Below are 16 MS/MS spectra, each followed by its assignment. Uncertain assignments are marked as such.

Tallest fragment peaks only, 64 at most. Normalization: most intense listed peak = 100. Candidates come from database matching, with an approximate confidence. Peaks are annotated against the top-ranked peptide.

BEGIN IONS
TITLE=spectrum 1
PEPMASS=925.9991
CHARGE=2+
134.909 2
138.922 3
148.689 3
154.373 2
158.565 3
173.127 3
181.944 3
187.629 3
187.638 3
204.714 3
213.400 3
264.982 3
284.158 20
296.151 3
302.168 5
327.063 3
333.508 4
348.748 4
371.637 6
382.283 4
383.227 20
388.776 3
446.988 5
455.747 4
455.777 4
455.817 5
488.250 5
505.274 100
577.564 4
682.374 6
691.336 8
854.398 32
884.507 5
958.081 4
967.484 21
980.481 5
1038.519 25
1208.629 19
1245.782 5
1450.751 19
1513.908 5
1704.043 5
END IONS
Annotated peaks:
  505.274 y4
  691.336 y6
  854.398 y7
  967.484 y8
  1038.519 y9
  1208.629 y11
  1450.751 y13
  302.168 b3
  884.507 b9
  488.250 y4-NH3
  284.158 b3-H2O
  383.227 b4-H2O
  682.374 b7-H2O
  173.127 a2
Peptide call: SLTVLEGLALYADPNFK - high
Mass error: +0.6 ppm

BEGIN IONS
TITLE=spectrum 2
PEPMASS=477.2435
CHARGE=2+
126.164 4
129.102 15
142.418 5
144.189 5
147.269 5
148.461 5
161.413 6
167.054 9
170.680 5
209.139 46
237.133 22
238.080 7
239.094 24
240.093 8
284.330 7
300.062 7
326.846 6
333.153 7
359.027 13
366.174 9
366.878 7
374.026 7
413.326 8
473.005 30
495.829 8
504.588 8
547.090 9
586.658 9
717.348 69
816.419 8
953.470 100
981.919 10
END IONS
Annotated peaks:
  717.348 y6
  816.419 y7
  237.133 b2
  366.174 b3
  209.139 a2
Peptide call: HVEVANER - fairly high
Mass error: -0.2 ppm

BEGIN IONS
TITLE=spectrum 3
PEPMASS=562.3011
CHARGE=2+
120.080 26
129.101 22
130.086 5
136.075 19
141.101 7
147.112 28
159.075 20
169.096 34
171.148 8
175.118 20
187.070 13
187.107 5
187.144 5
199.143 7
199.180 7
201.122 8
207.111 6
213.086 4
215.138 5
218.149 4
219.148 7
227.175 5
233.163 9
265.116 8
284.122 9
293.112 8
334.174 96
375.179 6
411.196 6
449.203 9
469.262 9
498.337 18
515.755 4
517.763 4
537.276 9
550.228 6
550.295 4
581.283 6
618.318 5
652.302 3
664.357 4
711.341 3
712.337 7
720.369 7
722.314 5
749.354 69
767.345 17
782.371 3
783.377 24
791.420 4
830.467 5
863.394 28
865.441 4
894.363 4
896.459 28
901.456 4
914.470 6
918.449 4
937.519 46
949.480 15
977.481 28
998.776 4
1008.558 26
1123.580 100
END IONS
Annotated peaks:
  147.112 y1
  937.519 y8
  469.262 y8²⁺
  1008.558 y9
  187.070 b2
  767.345 b7
  977.481 b9
  129.101 y1-H2O
  130.086 y1-NH3
  159.075 a2
  949.480 a9
  1123.580 p
  120.080 imm F
  136.075 imm Y
Peptide call: DAGGYRFPLK - fairly high
Mass error: +4.8 ppm

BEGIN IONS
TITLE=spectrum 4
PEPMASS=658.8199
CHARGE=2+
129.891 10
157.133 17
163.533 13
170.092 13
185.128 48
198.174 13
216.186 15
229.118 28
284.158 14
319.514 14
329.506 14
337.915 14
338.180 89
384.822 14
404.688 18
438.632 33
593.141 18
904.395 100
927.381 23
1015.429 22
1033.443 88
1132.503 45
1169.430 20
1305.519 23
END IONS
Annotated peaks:
  904.395 y7
  1033.443 y8
  1132.503 y9
  185.128 b2
  1015.429 y8-H2O
  157.133 a2
  229.118 int(VE)
Peptide call: LAVEDEIENER - fairly high
Mass error: -0.2 ppm

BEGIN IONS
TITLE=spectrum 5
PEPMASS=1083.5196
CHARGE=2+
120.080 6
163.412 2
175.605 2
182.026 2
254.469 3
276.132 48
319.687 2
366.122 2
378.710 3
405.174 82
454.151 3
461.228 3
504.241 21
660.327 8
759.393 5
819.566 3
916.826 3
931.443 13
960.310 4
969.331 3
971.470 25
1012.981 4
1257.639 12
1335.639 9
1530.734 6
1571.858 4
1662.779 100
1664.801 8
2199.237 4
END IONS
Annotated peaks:
  461.228 y4
  660.327 y7
  759.393 y8
  931.443 y10
  1335.639 y14
  1662.779 y17
  276.132 b2
  405.174 b3
  504.241 b4
  120.080 imm F
Peptide call: FQEVPETGVTFGDVAGADQAK - fairly high
Mass error: -1.4 ppm

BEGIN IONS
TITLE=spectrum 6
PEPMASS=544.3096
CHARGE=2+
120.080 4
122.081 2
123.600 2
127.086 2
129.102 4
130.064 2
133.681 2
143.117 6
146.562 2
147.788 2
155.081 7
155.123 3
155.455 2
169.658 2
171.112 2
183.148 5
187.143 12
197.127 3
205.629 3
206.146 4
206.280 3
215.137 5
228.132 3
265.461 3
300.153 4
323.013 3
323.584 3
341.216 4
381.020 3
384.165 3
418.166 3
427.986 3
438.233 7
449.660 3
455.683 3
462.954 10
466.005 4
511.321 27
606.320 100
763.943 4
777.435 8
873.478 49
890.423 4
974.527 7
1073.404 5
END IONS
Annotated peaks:
  438.233 y4
  606.320 y6
  873.478 y9
  974.527 y10
  215.137 b2
  129.102 y1-H2O
  197.127 b2-H2O
  187.143 a2
  127.086 int(GP-CO)
  155.081 int(GP)
  120.080 imm F
Peptide call: LTGPIPASFGK - fairly high
Mass error: -2.5 ppm

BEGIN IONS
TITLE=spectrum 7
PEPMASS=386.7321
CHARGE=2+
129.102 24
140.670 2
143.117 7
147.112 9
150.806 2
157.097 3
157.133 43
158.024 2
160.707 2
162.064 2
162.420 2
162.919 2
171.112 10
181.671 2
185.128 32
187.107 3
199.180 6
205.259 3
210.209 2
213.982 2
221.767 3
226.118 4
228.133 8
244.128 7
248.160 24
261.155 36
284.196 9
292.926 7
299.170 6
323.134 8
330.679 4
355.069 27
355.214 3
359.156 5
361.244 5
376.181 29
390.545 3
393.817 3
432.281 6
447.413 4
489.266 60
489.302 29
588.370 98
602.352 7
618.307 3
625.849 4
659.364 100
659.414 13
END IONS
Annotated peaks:
  147.112 y1
  261.155 y2
  376.181 y3
  489.266 y4
  602.352 y5
  659.364 y6
  171.112 b2
  284.196 b3
  129.102 y1-H2O
  244.128 y2-NH3
  359.156 y3-NH3
  143.117 a2
Peptide call: LGIIDNK - high
Mass error: +0.8 ppm

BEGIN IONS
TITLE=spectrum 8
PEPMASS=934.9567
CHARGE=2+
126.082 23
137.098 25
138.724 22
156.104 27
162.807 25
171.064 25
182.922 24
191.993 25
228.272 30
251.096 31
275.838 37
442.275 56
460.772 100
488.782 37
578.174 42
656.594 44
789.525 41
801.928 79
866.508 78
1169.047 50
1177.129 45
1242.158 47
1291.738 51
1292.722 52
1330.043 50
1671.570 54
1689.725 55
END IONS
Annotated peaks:
  442.275 y4
  866.508 y8
  1291.738 y12
  578.174 b5
  488.782 y9-H2O²⁺
Peptide call: M[Oxidation]DDEAPTVQPDLVPVAR - low

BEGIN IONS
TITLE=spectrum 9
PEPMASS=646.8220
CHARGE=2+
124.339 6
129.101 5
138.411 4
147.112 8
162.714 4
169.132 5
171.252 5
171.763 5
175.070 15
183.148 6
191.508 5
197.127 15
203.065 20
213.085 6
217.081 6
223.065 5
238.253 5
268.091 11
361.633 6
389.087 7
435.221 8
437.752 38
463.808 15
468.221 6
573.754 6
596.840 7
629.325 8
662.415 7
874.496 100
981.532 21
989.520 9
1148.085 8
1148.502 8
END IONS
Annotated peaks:
  147.112 y1
  662.415 y6
  874.496 y8
  437.752 y8²⁺
  989.520 y9
  203.065 b2
  129.101 y1-H2O
  175.070 a2
  213.085 int(DP)
  217.081 int(TD)
  629.325 int(PDGFVL)
Peptide call: DSTDPDGFVLVK - fairly high
Mass error: -0.1 ppm

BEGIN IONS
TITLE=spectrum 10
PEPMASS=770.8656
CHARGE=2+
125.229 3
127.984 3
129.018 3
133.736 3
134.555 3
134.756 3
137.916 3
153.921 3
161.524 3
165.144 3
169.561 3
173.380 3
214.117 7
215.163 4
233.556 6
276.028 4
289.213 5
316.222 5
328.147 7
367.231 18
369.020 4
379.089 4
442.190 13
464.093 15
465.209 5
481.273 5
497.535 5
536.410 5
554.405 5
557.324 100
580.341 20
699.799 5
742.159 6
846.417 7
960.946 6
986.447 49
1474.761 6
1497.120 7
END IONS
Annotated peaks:
  986.447 y9
  328.147 b3
  442.190 b4
Peptide call: [Acetyl]-ADVNLPPSDSVDNR - low

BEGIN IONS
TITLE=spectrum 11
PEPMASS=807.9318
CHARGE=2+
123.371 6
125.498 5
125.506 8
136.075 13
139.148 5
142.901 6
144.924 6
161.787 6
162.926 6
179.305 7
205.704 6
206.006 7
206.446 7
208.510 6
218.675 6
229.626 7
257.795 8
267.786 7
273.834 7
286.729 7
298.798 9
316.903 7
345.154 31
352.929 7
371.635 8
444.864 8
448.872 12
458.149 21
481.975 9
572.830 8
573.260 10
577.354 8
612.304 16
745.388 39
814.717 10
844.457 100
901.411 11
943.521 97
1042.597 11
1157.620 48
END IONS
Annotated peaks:
  745.388 y7
  844.457 y8
  943.521 y9
  1042.597 y10
  1157.620 y11
  345.154 b3
  573.260 b5
Peptide call: WGTIDVVVNNAGITR - fairly high
Mass error: -2.2 ppm

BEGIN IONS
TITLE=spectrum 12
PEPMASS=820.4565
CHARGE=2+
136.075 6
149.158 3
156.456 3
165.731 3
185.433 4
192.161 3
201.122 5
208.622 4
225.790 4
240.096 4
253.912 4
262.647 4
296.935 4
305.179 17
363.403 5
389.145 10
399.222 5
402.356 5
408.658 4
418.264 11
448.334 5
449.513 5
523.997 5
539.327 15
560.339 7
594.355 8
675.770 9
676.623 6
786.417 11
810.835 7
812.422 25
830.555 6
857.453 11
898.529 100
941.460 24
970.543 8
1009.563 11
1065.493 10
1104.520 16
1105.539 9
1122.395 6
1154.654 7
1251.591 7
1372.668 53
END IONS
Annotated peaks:
  305.179 y3
  418.264 y4
  560.339 y6
  898.529 y9
  1154.654 y11
  399.222 b4
  1009.563 y10-NH3
  594.355 int(PIQAAI)
Peptide call: LGLDSQQPIQAAIASK - fairly high
Mass error: +2.7 ppm

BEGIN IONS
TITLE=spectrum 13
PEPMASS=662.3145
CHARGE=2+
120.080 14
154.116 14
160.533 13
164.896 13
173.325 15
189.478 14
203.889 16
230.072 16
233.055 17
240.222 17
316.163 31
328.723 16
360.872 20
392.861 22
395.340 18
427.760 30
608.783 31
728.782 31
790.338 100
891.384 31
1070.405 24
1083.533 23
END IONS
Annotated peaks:
  790.338 y6
  891.384 y7
  316.163 b3-H2O
  120.080 imm F
Peptide call: FSVVTPEEMER - low

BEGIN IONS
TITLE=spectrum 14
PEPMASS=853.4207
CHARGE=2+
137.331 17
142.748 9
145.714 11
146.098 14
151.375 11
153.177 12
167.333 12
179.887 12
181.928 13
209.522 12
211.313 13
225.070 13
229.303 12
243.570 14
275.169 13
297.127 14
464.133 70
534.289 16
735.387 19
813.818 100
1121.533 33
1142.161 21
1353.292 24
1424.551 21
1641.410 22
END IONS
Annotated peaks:
  275.169 y3
  534.289 y6
  1121.533 y12
Peptide call: SVNGGGISSDAVQTSAGAK - low

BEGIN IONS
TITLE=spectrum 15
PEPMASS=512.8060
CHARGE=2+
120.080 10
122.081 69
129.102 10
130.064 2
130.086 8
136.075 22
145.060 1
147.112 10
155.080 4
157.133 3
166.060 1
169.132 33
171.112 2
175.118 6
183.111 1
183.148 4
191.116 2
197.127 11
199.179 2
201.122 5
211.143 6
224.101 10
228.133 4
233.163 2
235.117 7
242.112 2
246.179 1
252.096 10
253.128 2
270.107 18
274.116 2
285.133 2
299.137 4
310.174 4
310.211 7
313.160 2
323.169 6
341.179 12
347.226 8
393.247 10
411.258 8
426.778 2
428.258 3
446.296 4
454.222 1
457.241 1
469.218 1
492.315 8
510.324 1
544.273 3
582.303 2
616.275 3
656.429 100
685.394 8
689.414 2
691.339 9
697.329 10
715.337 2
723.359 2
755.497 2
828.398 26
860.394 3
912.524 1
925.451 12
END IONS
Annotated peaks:
  147.112 y1
  246.179 y2
  347.226 y3
  446.296 y4
  656.429 y6
  755.497 y7
  426.778 y8²⁺
  270.107 b3
  129.102 y1-H2O
  130.086 y1-NH3
  252.096 b3-H2O
  145.060 a2
  242.112 a3
  310.211 int(VPI)
  411.258 int(PIVT)
  510.324 int(PIVTV)
Peptide call: DGPVPIVTVK - high
Mass error: +1.0 ppm

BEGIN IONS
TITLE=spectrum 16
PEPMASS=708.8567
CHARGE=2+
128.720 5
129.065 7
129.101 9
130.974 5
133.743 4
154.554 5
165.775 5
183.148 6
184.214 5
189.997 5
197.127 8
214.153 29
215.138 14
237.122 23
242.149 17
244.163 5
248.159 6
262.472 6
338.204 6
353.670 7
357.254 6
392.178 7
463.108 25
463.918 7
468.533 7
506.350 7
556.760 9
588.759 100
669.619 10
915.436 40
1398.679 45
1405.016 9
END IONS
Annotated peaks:
  248.159 y2
  915.436 y9
  242.149 b2
  129.101 y1-H2O
  338.204 b3-NH3
  214.153 a2
Peptide call: QILM[Oxidation]SSGSTTFTK - fairly high
Mass error: +1.6 ppm

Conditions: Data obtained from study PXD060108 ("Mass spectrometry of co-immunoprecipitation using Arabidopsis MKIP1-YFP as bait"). Species sampled: Arabidopsis thaliana. Proteins were cut into peptides with trypsin. Instrument = Q Exactive. Where isotope peaks gave a fragment's charge, it was converted to its singly charged m/z.